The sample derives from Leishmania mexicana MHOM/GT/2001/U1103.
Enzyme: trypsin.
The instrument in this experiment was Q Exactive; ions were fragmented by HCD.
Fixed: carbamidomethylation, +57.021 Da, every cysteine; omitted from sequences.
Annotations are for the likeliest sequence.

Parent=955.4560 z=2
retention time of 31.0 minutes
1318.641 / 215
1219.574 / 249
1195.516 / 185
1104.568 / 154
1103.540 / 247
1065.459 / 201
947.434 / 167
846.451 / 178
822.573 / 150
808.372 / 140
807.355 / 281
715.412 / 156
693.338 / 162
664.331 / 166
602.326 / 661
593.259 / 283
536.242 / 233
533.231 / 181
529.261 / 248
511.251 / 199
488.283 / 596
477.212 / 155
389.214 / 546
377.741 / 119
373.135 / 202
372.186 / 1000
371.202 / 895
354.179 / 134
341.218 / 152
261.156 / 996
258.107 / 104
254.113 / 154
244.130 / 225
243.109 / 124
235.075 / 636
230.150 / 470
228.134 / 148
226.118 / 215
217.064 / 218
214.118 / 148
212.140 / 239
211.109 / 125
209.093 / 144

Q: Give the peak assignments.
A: 212.140 TK-18 internal, 214.118 NV internal, 217.064 b2-18, 228.134 LN internal, 230.150 TK internal, 235.075 b2, 243.109 QN internal, 244.130 y2-17, 258.107 EQ internal, 261.156 y2, 371.202 y3-18, 372.186 y3-17, 373.135 DEQ internal, 389.214 y3, 488.283 y4, 529.261 b5-64, 593.259 b5, 602.326 y5, 715.412 y6, 807.355 b7, 846.451 y7

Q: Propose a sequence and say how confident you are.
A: M(ox)STKEVDEQMLNVQNK
Assignment confidence: 0.99
Could also be: none

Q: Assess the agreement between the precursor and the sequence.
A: m/z (calc) = 955.4533; error = +2.8 ppm.

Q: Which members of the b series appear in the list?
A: b2, b5 and b7.

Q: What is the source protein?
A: Tubulin beta chain (LMXM_32_0794, E9B3R4), residues 371 to 386; the same sequence is also encoded elsewhere (other genes: 2).